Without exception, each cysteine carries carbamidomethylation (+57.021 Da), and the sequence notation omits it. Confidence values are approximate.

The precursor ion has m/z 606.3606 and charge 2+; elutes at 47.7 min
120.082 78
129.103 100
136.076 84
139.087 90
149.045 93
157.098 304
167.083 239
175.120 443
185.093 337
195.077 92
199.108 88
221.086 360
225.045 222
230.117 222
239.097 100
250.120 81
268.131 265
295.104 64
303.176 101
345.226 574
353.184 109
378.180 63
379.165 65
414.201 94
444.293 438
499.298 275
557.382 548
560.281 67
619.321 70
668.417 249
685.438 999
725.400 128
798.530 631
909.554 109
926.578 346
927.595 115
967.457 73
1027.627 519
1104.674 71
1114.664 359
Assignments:
y6	685.438
y7	798.530
y3	345.226
y5	557.382
y9	1027.627
y1	175.120
y4	444.293
y10	1114.664
y8	926.578
b2	185.093
a2	157.098
b3-H2O	268.131
y6-NH3	668.417
b2-H2O	167.083
TQ internal	230.117
y8-NH3	909.554
b4	414.201
Sequence: PSTQLQLVGIR - near certain, 99%
Mods: none; Chemical formula: C53H94N16O16; Calculated mass: 1210.7034 Da; Share of listed intensity explained: 72%; Bond coverage: 9 of 10; Protein match: MMS19 nucleotide excision repair protein homolog (MMS19, Q96T76); Position in protein: 455-465; Taxon: Homo sapiens; Observed mass: 1210.707 Da

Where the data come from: In terms of species, the sample is from Homo sapiens. The method of fragmentation was HCD.